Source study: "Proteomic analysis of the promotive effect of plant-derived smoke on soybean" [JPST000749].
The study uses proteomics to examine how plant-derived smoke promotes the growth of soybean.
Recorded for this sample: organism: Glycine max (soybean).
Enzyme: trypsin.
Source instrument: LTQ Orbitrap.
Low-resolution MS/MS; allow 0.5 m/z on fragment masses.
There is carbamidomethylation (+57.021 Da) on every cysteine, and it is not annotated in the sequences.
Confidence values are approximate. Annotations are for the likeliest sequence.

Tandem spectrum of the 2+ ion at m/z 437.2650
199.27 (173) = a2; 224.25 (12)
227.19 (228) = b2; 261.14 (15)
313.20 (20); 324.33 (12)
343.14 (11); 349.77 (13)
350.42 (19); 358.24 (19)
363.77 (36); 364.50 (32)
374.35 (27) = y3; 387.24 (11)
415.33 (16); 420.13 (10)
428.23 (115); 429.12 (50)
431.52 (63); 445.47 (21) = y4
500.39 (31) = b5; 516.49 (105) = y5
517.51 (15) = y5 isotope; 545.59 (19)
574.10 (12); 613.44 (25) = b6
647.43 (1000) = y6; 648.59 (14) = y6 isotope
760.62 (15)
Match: LIMAAINK
Est. probability: 99%
Runners-up: n/a
Modifications: none; Formula: C39H72N10O10S; Calculated mass: 872.5154 Da; Error: +0.1 ppm; Intensity explained: 77%; Precursor neutral mass: 872.515 Da